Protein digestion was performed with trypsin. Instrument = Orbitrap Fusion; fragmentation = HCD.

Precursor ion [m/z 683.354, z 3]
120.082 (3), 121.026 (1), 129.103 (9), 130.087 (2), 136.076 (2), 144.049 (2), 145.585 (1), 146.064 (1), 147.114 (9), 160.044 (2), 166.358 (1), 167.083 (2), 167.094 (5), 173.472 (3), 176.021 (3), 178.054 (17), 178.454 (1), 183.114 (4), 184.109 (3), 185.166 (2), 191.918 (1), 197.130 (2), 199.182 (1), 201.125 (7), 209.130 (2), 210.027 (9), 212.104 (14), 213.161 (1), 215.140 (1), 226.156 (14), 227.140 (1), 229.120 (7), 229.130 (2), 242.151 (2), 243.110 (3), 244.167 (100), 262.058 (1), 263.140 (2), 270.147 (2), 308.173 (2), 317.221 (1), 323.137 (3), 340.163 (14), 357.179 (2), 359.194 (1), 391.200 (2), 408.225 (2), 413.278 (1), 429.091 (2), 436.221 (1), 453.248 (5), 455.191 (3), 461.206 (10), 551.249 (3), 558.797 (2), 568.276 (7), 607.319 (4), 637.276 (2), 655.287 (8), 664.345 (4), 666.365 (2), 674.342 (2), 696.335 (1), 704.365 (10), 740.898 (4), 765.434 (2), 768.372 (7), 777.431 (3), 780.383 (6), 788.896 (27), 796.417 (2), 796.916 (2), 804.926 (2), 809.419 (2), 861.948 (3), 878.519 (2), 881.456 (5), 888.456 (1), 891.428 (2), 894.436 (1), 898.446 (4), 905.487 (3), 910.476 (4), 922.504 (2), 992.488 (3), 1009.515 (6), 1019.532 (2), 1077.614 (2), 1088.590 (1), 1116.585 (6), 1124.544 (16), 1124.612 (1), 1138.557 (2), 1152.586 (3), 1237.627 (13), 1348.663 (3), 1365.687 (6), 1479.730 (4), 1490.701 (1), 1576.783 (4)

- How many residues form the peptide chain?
  17 residues long.

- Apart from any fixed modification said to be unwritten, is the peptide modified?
  Yes. Modification entry: carbamidomethylation on H11.

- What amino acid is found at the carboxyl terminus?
  Lysine [K].

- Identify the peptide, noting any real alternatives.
  IDPNQLDQLLH[Carbamidomethyl]PTFDPK (confidence 90%)

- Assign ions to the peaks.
  immonium F: 120.082
y1-H2O: 129.103
y1-NH3: 130.087
y1: 147.114
a2: 201.125
y2-H2O: 226.156
y2-NH3: 227.140
b2: 229.120
y2: 244.167
int. PNQ: 340.163
int. QLD: 357.179
y3: 359.194
int. PNQL: 453.248
int. DPNQ: 455.191
int. PTFD: 461.206
b5-NH3: 551.249
b5: 568.276
y15^3: 607.319
b11-NH3^2: 664.345
int. PNQLDQ: 696.335
y6: 704.365
y12^2: 740.898
y13-NH3^2: 796.417
y13-NH3^2 13C: 796.916
y13^2: 804.926
y14^2: 861.948
b15-NH3^2: 894.436
y7: 898.446
y15^2: 910.476
y9: 1124.612